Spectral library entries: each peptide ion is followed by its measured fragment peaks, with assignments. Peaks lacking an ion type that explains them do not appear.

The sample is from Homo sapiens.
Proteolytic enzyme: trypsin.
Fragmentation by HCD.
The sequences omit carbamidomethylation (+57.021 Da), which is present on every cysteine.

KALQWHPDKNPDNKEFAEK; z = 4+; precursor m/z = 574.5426
-----
  {110.072, 1944} [Imm-H]
  {129.102, 9999} [y1-H2O]
  {130.086, 3098} [y1-NH3]
  {147.113, 3493} [y1]
  {183.113, 1844} [b2-NH3]
  {258.145, 1866} [y2-H2O]
  {324.146, 1858} [int. WH]
  {433.224, 5898} [y7^2+]
  {455.224, 3540} [int. PDKN]
  {494.262, 2780} [y4]
  {511.251, 3476} [y13^3+]
  {539.264, 2113} [y9^2+]
  {570.288, 7768} [precursor-NH3^4+]
  {570.538, 7304} [precursor-NH3^4+ 13C]
  {570.788, 9667} [precursor-NH3^4+ 13C2]
  {610.331, 1682} [b5-NH3]
  {623.303, 3991} [y5]
  {660.336, 1581} [y11^2+]
  {699.344, 2907} [y17^3+]
  {715.860, 1936} [b12^2+]
  {723.022, 4318} [y18^3+]
  {757.864, 1687} [y13-NH3^2+]
  {764.420, 2771} [b6]
  {766.371, 7719} [y13^2+]
  {865.441, 2097} [y7]
  {1077.522, 2964} [y9]
-----
Estimated confidence: secure